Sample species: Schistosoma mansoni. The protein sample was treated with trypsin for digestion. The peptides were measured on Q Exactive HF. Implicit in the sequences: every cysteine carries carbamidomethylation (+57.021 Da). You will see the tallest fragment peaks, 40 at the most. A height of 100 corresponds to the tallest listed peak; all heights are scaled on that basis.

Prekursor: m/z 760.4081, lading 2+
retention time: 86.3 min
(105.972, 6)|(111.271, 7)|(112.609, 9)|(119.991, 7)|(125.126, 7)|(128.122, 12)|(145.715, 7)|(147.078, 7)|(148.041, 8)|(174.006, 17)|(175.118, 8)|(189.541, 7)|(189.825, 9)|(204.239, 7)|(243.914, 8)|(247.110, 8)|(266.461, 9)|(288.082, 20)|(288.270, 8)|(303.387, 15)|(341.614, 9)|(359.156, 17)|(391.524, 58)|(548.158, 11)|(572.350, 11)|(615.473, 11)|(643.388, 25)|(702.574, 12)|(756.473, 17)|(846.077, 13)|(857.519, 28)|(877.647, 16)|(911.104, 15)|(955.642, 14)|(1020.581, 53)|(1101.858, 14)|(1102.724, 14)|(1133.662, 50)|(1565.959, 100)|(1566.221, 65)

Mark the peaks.
175.118: y1
288.082: b3
572.350: y5
643.388: y6
756.473: y7
857.519: y8
1020.581: y9
1133.662: y10

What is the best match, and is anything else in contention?
DDGVLYTIAGNLLR 99%